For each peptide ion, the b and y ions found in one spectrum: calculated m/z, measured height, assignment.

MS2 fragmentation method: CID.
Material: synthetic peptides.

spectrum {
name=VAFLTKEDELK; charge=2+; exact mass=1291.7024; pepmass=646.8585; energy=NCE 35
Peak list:
260.197   22 [y2]
318.181   18 [b3]
389.239   8 [y3]
431.265   4 [b4]
431.729   3 [y7^2]
488.271   9 [y8^2]
504.266   11 [y4]
532.313   5 [b5]
561.806   100 [y9^2]
597.324   35 [y10^2]
633.309   19 [y5]
660.408   2 [b6]
761.404   25 [y6]
789.451   7 [b7]
862.452   68 [y7]
904.477   26 [b8]
975.536   27 [y8]
1033.520   48 [b9]
1122.604   18 [y9]
1146.604   15 [b10]
1193.641   2 [y10]
}

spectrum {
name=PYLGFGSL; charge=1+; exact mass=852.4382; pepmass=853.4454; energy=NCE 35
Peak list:
261.123   10 [b2]
276.155   4 [y3]
374.207   20 [b3]
423.224   6 [y4]
431.229   19 [b4]
480.245   29 [y5]
578.297   100 [b5]
593.329   82 [y6]
635.319   60 [b6]
722.351   59 [b7]
756.393   16 [y7]
}

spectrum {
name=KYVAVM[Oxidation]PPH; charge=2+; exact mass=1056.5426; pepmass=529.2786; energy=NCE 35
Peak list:
156.077   6 [y1]
253.130   5 [y2]
292.166   17 [b2]
298.647   1 [y5^2]
334.165   2 [y6^2]
350.182   72 [y3]
354.691   1 [b6^2]
391.234   17 [b3]
403.217   2 [b7^2]
462.271   16 [b4]
465.231   6 [y8^2]
497.218   100 [y4]
561.340   32 [b5]
596.286   21 [y5]
667.323   52 [y6]
708.375   34 [b6]
766.392   74 [y7]
805.428   3 [b7]
902.480   5 [b8]
929.455   77 [y8]
}

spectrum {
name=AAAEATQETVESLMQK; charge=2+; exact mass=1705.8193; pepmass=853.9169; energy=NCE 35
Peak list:
275.171   7 [y2]
343.161   9 [b4]
406.212   40 [y3]
414.198   10 [b5]
515.246   11 [b6]
519.296   32 [y4]
532.768   1 [y9^2]
606.328   88 [y5]
643.305   22 [b7]
647.321   1 [y11^2]
735.371   100 [y6]
747.361   13 [y13^2]
772.347   32 [b8]
782.880   22 [y14^2]
818.398   2 [y15^2]
834.439   40 [y7]
873.395   12 [b9]
935.487   69 [y8]
972.463   30 [b10]
1064.529   79 [y9]
1101.506   51 [b11]
1188.538   19 [b12]
1192.588   51 [y10]
1293.635   58 [y11]
1301.622   21 [b13]
1364.673   29 [y12]
1432.662   21 [b14]
1493.715   2 [y13]
1560.721   16 [b15]
1564.752   1 [y14]
}

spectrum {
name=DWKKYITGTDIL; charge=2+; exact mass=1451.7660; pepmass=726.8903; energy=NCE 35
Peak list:
245.186   3 [y2]
302.114   8 [b2]
360.213   1 [y3]
430.208   3 [b3]
461.261   2 [y4]
468.253   2 [b7^2]
496.764   1 [b8^2]
518.282   2 [y5]
547.287   24 [b9^2]
558.303   6 [b4]
576.337   15 [y10^2]
604.801   55 [b10^2]
619.330   14 [y6]
661.343   63 [b11^2]
669.377   100 [y11^2]
732.414   1 [y7]
834.451   29 [b6]
895.477   5 [y8]
935.499   15 [b7]
992.520   3 [b8]
1023.572   16 [y9]
1093.568   7 [b9]
1151.667   6 [y10]
1208.595   9 [b10]
}

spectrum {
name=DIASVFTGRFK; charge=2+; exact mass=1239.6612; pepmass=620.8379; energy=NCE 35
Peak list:
229.118   14 [b2]
294.181   4 [y2]
300.155   8 [b3]
304.679   1 [y5^2]
378.214   6 [y6^2]
387.187   7 [b4]
427.748   5 [y7^2]
450.282   3 [y3]
471.264   28 [y8^2]
474.251   2 [b9^2]
486.256   4 [b5]
507.304   82 [y4]
547.785   2 [b10^2]
563.324   23 [y10^2]
608.352   24 [y5]
633.324   2 [b6]
734.372   3 [b7]
755.420   100 [y6]
791.393   1 [b8]
854.488   26 [y7]
941.520   27 [y8]
947.495   9 [b9]
1012.557   19 [y9]
1094.563   8 [b10]
}

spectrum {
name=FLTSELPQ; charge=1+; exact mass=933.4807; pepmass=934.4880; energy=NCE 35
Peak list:
357.213   6 [y3]
362.207   2 [b3]
578.282   13 [b5]
674.336   4 [y6]
691.366   100 [b6]
788.419   5 [b7]
}

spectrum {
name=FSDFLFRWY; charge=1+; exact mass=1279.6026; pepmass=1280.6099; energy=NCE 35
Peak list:
524.262   1 [y3]
610.287   2 [b5]
671.330   1 [y4]
757.356   1 [b6]
784.414   2 [y5]
913.457   21 [b7]
931.482   100 [y6]
1046.509   5 [y7]
1099.536   8 [b8]
}

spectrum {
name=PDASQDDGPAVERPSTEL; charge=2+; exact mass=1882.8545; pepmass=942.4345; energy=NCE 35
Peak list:
284.124   3 [b3]
371.156   4 [b4]
499.215   7 [b5]
546.277   14 [y5]
549.793   2 [y10^2]
578.304   2 [y11^2]
614.242   24 [b6]
635.817   2 [y12^2]
693.331   3 [y13^2]
702.378   41 [y6]
718.326   2 [b14^2]
729.269   59 [b7]
757.360   3 [y14^2]
761.842   5 [b15^2]
786.290   3 [b8]
800.876   2 [y15^2]
812.366   11 [b16^2]
831.421   64 [y7]
836.395   10 [y16^2]
876.887   45 [b17^2]
883.343   1 [b9]
893.908   2 [y17^2]
930.489   15 [y8]
954.380   3 [b10]
1001.526   3 [y9]
1053.448   15 [b11]
1098.579   28 [y10]
1155.600   100 [y11]
1182.491   14 [b12]
1270.627   35 [y12]
1338.592   31 [b13]
1385.654   19 [y13]
1513.713   6 [y14]
1600.745   7 [y15]
1671.782   2 [y16]
}